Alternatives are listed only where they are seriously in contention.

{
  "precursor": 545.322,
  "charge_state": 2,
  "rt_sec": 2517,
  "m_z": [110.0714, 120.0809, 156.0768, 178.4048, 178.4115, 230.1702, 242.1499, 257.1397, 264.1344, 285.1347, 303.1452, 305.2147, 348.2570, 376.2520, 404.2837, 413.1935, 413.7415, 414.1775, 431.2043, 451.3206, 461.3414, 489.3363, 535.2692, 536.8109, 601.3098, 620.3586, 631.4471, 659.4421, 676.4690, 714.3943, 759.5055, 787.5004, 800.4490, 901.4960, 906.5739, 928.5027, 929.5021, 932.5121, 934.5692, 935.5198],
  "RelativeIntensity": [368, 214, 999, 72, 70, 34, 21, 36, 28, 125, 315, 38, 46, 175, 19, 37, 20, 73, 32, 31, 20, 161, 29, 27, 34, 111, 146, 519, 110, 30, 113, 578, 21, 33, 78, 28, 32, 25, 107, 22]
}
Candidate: [+304.2071]-ALGLQFH (0.95)
Modified residues: a TMTpro tag on the N-terminus; Monoisotopic mass: 1088.6303 Da; Backbone bonds with an ion: 5 of 6; Protein match: Mitochondrial import inner membrane translocase subunit TIM44 (TIMM44, O43615); Observed mass: 1088.629 Da; Specificity: one end was not made by the enzyme
Assignments: y1 156.08 | y2 303.15 | y3 431.20 | y5 601.31 | y6 714.39 | b1 376.25 | b2 489.34 | b4 659.44 | b5 787.50 | b6 934.57 | y2-H2O 285.13 | y3-H2O 413.19 | y3-NH3 414.18 | y4-NH3++ 264.13 | a1 348.26 | a2 461.34 | a4 631.45 | a5 759.51 | a6 906.57 | precursor-NH3++ 536.81 | int LQ 242.15 | immonium H 110.07 | immonium F 120.08 | intact tag 305.21

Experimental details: The biological source of the sample is Homo sapiens. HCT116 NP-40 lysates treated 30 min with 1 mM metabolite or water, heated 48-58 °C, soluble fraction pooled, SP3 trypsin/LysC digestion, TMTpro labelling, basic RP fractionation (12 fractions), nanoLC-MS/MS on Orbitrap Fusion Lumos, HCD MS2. Experimental condition: strain: HCT116; material: cell lysate; extract: soluble fraction after 48-58 °C heat gradient; multiplexed treatments: water control, O-acetyl-ADP-ribose, ADP-ribose, nicotinamide, NAD, AMP (1 mM each). The protease used was trypsin. How were the spectra acquired? On Orbitrap Fusion Lumos, using HCD.